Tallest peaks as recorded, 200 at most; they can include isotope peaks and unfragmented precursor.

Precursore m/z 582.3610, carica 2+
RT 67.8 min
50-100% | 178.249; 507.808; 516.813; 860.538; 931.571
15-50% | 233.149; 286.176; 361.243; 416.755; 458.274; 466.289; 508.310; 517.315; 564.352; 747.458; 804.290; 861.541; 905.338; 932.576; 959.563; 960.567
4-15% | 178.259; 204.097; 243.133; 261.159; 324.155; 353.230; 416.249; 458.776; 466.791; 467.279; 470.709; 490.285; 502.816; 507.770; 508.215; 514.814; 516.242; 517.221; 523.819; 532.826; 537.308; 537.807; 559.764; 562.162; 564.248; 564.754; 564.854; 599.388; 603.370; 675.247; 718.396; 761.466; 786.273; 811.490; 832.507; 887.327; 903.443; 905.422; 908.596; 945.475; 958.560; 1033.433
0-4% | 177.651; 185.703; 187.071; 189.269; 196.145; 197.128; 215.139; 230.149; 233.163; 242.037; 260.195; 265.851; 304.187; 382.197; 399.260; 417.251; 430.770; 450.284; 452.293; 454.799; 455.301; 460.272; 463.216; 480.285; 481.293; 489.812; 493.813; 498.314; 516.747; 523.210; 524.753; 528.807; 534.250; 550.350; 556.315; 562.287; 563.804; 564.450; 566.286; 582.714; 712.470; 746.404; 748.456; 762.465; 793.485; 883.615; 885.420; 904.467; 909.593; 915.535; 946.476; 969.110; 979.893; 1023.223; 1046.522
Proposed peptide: VPRPPSLLATL
Reliability: 99%
Modified residues: none
Calculated mass: 1162.7074 Da
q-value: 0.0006
Assignments: 197.128 (b2); 215.139 (y2-H2O); 233.149 (y2); 286.176 (y3-H2O); 304.187 (y3); 353.230 (b3); 399.260 (y4-H2O); 430.770 (b8²⁺); 450.284 (b4); 466.289 (b9²⁺); 466.791 (b9²⁺+i); 507.808 (b10-H2O²⁺); 508.310 (internal PPSLL); 516.813 (b10²⁺); 517.315 (b10²⁺+i); 523.819 (y10-H2O²⁺); 532.826 (y10²⁺); 793.485 (y8-H2O); 811.490 (y8); 860.538 (b8); 861.541 (b8+i); 931.571 (b9); 932.576 (b9+i)

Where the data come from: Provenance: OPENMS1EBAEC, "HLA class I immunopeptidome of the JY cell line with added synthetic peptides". This sample is of Homo sapiens origin. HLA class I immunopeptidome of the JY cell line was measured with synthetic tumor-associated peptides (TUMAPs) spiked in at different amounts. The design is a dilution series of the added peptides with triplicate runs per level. Experimental condition: strain: JY cell line. The analysis was done without digesting the sample with a protease. The peptide ions were fragmented by CID.